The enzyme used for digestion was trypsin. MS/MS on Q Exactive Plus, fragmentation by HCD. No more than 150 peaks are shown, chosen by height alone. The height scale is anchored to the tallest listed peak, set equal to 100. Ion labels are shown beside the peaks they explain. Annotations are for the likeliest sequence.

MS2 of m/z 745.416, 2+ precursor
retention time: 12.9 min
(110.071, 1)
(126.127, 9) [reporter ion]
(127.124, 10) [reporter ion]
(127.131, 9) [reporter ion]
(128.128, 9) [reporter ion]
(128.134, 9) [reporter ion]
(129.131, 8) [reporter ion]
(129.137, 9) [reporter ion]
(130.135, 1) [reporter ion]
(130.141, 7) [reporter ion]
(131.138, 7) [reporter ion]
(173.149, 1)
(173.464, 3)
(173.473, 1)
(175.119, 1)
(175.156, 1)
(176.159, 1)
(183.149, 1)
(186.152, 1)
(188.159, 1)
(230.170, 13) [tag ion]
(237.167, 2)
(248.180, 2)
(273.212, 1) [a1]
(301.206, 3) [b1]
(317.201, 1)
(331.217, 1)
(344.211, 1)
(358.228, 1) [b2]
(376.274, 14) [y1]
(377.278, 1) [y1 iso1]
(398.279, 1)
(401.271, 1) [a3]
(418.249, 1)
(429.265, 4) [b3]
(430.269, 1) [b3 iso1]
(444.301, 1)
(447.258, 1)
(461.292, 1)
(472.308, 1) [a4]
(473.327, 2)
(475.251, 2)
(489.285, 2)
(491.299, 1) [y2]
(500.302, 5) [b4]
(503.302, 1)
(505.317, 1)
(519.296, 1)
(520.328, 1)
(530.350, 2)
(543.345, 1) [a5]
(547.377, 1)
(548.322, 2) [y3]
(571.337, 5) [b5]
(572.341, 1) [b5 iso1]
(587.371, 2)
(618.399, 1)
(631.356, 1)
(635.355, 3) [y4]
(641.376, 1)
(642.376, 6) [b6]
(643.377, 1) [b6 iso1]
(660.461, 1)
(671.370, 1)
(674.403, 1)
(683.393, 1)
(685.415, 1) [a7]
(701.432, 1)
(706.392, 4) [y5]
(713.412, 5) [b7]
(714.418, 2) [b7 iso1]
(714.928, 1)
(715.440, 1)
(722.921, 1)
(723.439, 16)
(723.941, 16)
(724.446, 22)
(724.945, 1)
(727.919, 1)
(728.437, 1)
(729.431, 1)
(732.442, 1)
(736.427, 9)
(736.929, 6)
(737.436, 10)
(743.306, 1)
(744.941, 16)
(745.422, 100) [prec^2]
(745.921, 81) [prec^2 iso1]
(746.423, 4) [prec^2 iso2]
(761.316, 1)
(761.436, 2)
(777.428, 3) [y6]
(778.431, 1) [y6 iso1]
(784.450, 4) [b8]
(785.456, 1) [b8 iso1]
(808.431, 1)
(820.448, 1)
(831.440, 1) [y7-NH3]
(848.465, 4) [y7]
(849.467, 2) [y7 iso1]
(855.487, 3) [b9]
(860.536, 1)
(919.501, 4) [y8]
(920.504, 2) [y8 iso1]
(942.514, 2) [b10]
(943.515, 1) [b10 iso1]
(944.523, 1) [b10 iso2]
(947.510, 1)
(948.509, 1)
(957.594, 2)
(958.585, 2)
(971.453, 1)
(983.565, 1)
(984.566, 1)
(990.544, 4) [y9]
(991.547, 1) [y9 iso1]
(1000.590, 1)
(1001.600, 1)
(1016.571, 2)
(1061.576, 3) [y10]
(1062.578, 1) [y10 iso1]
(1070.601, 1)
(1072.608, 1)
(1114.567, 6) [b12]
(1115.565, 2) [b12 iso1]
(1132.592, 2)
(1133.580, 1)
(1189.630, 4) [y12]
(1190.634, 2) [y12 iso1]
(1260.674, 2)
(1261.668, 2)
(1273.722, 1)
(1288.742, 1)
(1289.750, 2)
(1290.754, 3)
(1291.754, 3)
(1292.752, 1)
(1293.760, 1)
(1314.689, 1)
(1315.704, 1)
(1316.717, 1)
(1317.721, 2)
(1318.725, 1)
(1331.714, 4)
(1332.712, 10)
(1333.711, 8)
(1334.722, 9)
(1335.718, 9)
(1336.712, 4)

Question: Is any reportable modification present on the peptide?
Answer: Yes, a TMT 6/10/11-plex tag on the N-terminus and a TMT 6/10/11-plex tag on K13.

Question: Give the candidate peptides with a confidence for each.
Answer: {"[+229.1629]-AGAAAAAAASGDK[+229.1629]": "90%"}

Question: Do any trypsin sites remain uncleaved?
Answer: None were missed.